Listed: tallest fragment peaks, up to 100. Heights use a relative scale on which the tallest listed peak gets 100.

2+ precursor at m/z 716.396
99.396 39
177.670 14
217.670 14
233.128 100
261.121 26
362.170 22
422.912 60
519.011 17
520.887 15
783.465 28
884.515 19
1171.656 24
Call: PYTSVTPQIINAK
Estimated confidence: fairly high, 90%
Competing matches: none
Mods: none; Molecular formula: C65H106N16O20; Matched intensity: 58%; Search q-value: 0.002
Identified fragments: 233.13: a2, 783.47: y7, 261.12: b2, 1171.66: y11, 362.17: b3, 884.52: y8

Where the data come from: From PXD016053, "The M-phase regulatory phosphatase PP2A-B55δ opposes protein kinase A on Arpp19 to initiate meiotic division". Source species: Xenopus laevis. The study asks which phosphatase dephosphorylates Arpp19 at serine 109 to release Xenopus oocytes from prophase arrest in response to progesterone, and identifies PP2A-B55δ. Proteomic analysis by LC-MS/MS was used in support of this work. The proteins underwent trypsin digestion. Mass spectrometer: Q Exactive Plus.